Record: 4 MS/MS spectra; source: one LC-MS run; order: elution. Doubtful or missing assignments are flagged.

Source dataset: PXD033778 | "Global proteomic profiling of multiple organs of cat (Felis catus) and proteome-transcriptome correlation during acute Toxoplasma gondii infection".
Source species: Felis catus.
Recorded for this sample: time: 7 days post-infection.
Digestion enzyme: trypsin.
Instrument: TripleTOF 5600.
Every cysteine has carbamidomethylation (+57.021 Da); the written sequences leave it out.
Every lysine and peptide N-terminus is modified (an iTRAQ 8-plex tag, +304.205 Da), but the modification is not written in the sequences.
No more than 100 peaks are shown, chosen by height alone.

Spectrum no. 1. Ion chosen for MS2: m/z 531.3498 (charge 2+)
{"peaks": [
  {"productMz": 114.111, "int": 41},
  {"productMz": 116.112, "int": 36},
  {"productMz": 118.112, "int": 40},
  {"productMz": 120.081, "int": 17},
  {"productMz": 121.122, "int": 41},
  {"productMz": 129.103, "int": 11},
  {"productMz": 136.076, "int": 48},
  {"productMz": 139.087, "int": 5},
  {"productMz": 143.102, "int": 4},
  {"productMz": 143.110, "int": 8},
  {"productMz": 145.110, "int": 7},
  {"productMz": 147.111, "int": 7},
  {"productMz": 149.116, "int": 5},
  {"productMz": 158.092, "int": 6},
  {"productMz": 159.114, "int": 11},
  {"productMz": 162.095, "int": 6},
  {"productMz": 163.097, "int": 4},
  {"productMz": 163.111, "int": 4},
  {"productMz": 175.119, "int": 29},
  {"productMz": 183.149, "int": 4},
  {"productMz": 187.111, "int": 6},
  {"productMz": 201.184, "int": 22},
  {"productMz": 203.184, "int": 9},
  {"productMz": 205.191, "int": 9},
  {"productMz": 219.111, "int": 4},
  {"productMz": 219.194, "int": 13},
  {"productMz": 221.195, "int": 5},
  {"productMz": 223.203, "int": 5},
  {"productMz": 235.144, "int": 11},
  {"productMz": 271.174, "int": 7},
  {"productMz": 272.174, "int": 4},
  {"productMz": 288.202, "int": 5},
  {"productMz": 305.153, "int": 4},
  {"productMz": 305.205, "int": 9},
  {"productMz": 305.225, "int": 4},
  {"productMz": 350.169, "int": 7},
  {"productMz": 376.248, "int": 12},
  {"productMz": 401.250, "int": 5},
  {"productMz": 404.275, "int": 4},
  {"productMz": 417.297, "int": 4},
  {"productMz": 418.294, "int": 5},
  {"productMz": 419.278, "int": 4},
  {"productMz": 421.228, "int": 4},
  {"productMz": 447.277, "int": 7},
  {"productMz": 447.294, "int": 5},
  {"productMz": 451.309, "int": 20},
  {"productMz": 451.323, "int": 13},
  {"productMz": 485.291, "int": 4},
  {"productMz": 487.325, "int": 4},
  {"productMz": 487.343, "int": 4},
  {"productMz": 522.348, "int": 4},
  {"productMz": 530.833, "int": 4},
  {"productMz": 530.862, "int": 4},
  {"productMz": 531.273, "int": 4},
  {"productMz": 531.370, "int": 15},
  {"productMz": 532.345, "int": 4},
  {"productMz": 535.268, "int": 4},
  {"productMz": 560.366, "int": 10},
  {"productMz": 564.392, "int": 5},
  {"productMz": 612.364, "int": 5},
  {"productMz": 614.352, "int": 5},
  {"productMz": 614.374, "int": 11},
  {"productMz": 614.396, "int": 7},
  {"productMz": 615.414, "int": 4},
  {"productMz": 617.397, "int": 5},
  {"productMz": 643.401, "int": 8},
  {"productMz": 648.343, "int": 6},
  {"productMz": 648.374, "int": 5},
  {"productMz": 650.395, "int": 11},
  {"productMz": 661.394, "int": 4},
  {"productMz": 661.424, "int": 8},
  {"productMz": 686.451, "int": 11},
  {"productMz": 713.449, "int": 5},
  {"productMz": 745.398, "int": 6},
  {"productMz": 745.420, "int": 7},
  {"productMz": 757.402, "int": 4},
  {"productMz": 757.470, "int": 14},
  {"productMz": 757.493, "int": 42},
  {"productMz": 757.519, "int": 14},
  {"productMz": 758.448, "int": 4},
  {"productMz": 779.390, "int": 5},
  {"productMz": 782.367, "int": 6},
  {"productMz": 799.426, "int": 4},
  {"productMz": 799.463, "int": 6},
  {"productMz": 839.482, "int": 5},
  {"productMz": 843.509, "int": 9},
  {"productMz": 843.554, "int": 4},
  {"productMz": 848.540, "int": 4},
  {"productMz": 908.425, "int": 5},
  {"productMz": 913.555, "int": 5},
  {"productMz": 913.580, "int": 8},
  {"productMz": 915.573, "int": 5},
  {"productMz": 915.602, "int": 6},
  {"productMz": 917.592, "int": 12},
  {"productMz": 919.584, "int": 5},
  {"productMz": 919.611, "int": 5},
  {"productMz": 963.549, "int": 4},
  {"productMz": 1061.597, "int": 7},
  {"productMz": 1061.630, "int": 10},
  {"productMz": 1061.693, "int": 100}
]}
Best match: AALTIIR
Estimated confidence: very low
Alternatives: AAITILR [very low]
I/L variants: identical fragment masses.
Annotation (top candidate):
114.11 tag reporter
116.11 tag reporter
118.11 tag reporter
121.12 tag reporter
158.09 y1-NH3
175.12 y1
271.17 y2-NH3
288.20 y2
376.25 b1
447.29 b2
522.35 parent-H2O++
560.37 b3
615.41 y5
643.40 b4-H2O
661.42 b4
686.45 y6
1061.69 parent

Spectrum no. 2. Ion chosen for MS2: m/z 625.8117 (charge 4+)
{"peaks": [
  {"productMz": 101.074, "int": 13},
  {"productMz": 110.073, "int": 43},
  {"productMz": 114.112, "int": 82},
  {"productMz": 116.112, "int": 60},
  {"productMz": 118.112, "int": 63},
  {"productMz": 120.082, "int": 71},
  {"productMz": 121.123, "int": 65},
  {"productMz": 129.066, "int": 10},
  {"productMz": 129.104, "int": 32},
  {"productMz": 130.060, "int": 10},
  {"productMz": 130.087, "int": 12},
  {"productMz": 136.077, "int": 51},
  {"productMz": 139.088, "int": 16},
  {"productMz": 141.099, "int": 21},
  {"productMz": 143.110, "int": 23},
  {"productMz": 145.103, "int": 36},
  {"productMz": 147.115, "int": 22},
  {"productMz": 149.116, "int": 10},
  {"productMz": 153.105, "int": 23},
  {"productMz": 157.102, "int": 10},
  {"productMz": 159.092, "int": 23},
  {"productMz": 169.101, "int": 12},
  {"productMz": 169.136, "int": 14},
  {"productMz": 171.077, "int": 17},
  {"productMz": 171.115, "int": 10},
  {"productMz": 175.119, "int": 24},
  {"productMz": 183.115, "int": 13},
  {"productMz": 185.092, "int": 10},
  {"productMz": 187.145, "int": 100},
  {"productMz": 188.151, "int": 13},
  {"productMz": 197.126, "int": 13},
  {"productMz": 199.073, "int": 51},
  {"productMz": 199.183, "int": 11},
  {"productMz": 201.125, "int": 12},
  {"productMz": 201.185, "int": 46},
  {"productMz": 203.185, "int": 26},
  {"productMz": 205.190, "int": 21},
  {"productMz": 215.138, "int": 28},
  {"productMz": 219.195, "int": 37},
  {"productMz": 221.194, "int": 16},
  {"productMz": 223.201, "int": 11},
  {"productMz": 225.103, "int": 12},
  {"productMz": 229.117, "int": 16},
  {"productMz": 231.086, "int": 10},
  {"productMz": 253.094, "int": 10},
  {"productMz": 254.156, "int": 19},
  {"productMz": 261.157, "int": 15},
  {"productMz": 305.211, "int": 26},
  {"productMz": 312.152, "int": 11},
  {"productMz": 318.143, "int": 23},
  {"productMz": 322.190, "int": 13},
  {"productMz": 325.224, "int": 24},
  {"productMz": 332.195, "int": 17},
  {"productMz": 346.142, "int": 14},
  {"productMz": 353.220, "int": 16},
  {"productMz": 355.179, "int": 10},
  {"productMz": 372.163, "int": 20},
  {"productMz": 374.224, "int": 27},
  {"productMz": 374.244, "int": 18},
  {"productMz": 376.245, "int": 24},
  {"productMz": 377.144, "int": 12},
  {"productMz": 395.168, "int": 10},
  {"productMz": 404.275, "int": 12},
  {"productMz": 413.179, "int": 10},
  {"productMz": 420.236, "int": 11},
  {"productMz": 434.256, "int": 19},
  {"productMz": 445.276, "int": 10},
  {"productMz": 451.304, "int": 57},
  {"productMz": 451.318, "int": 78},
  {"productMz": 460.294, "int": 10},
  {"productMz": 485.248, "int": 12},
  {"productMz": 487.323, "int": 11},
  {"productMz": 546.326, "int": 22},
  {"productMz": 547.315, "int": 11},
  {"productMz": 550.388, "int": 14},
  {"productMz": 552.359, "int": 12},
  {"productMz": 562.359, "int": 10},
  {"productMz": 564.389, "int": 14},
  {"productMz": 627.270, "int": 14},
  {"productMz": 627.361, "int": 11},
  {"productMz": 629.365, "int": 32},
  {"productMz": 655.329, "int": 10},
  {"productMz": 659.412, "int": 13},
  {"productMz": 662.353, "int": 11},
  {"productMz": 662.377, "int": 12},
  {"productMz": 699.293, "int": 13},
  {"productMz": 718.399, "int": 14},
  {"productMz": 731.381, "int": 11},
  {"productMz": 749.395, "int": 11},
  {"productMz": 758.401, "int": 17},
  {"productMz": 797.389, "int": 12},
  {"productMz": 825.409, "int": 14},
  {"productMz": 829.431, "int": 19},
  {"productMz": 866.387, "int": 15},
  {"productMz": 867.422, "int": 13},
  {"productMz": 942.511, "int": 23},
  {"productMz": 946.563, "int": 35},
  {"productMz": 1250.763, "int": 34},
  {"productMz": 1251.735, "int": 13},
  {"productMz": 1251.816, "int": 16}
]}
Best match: unassigned

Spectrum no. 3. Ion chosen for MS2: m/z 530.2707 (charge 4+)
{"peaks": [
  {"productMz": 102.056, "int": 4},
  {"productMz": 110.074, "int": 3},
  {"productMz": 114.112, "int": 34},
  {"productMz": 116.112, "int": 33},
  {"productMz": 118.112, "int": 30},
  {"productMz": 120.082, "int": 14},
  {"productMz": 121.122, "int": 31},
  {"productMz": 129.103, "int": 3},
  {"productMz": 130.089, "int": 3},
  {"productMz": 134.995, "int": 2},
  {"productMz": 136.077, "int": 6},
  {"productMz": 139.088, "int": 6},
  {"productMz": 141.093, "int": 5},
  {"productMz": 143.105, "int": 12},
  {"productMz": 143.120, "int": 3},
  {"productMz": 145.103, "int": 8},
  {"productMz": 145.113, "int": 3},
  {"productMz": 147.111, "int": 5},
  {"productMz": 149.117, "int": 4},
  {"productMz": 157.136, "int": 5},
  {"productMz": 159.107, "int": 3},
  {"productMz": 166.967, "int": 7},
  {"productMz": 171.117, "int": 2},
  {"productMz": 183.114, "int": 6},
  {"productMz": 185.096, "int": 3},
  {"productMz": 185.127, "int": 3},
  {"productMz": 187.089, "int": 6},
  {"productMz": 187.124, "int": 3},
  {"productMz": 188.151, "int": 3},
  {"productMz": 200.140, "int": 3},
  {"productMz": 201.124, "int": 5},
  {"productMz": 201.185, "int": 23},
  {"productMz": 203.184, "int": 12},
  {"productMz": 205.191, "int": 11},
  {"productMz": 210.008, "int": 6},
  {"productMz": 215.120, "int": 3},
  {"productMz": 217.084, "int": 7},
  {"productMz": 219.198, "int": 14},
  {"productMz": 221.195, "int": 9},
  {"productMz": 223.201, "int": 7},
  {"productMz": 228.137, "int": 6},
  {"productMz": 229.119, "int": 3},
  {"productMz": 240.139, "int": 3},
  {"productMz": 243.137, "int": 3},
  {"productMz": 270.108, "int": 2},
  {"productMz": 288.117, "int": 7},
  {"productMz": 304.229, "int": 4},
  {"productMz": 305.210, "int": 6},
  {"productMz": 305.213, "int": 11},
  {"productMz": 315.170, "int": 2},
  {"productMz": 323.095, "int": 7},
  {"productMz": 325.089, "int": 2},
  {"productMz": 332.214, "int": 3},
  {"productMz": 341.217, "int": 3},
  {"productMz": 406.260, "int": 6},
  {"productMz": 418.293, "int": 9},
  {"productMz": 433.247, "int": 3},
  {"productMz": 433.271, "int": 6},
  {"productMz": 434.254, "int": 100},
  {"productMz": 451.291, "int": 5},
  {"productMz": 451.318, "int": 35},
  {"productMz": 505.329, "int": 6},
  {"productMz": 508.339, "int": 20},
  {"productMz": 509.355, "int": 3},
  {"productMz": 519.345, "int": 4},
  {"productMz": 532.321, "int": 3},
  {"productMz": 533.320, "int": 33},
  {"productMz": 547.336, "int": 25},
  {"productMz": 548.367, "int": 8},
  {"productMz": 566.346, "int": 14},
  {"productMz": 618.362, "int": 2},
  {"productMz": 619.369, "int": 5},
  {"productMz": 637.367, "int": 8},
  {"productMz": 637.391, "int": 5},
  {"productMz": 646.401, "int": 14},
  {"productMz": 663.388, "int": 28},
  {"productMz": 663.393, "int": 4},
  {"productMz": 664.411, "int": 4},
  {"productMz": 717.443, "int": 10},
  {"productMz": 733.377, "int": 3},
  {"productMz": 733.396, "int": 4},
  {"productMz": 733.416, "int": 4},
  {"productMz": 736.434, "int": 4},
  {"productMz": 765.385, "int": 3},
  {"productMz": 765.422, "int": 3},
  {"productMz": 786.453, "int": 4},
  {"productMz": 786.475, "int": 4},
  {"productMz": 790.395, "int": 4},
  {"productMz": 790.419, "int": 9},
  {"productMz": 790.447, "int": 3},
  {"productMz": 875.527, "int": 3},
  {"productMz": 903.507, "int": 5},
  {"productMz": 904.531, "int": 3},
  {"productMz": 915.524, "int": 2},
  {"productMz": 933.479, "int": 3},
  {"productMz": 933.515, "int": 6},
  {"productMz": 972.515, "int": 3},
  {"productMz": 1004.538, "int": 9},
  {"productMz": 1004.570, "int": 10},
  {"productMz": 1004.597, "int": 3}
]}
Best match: not identified

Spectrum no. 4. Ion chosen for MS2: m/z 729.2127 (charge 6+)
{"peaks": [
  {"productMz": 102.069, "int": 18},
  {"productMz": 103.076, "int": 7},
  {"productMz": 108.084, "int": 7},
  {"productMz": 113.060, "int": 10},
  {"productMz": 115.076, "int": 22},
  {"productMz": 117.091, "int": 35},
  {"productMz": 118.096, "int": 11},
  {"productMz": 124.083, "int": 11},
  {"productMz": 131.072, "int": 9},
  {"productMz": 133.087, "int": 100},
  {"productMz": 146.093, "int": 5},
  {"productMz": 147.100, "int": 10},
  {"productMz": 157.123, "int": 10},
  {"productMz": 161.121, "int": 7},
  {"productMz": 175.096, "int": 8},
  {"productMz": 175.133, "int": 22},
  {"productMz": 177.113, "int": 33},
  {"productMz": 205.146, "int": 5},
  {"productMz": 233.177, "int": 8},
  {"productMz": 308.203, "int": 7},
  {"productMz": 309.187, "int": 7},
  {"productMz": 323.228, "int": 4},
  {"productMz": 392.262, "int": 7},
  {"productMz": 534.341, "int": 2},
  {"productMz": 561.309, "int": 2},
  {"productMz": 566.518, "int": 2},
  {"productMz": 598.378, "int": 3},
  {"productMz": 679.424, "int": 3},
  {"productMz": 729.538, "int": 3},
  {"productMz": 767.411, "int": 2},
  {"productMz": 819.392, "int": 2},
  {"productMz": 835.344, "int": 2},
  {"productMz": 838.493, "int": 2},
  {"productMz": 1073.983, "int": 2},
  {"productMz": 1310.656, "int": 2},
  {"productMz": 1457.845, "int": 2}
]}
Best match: unassigned